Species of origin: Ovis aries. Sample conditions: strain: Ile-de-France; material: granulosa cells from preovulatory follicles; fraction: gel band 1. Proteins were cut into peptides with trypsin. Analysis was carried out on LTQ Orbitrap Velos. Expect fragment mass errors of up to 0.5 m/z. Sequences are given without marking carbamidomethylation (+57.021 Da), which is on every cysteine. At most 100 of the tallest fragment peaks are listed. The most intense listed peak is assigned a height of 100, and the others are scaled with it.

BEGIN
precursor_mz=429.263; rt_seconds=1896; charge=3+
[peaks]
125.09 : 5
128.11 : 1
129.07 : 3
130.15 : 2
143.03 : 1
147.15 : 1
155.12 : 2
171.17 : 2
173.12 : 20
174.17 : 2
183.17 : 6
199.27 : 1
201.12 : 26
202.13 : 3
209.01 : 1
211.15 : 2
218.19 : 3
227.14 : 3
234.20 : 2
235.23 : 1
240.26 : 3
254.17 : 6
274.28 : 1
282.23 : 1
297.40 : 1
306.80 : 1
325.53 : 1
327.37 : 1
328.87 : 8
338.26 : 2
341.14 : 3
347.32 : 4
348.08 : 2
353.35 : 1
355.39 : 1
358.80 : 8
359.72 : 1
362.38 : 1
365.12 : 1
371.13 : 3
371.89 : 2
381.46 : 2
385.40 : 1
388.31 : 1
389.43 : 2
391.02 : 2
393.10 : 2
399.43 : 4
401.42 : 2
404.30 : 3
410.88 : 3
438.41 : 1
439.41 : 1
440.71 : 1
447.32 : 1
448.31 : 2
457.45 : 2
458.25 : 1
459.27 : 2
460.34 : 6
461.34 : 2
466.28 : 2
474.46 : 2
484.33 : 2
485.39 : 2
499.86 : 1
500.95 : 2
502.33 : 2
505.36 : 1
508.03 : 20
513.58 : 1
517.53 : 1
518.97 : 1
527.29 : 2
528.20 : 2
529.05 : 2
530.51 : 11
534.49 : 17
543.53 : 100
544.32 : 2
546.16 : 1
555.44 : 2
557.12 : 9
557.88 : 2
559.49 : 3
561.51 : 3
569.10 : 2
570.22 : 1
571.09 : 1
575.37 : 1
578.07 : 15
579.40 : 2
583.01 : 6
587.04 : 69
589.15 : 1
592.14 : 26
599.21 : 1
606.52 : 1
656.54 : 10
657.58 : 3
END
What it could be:
1. LSATEKPVLLSK	very strong
Mods: none
Monoisotopic mass: 1284.7653 Da
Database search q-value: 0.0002
Precursor neutral mass: 1284.767 Da
Order taken from the database: T4-E5, S11-K12
Fragment assignments:
y10++ 543.53
y11++ 587.04
b2 201.12
y9++ 508.03
a2 173.12
y10-H2O++ 534.49
y11-H2O++ 578.07
y6 656.54
y6++ 328.87
b3-H2O 254.17
y4 460.34
b2-H2O 183.17
y3 347.32
y6 M+1 657.58
y5 559.49
y2 234.20
b5 502.33
y4 M+1 461.34